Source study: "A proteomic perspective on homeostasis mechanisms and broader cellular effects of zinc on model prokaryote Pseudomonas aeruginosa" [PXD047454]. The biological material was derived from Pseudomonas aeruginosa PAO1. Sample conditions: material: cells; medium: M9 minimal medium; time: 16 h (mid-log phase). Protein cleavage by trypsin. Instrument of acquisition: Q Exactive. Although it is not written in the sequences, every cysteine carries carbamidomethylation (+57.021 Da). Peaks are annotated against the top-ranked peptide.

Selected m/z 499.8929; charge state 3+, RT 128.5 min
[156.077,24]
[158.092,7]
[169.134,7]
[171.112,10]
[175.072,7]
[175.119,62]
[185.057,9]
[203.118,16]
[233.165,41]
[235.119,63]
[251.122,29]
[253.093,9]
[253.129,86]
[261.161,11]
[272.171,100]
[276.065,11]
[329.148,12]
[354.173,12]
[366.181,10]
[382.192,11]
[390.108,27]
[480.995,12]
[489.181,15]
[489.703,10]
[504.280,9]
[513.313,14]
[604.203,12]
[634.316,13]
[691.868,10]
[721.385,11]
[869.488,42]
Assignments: 156.077 [y1]; 253.129 [y2]; 634.316 [y5]; 276.065 [b2]; 390.108 [b3]; 489.181 [b4]; 604.203 [b5]; 235.119 [y2-H2O]; 329.148 [int. DNV]; 382.192 [int. IMH]
Proposed peptide: CDNVDIFIMHPH, 0.99
Elemental formula: C65H96N18O19S2 | Calculated monoisotopic mass: 1496.6541 Da | Precursor mass error: +1.9 ppm | Explained intensity: 38% | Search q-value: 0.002 | Protein: Threonine synthase (thrC, P29363) | Position in protein: 155-166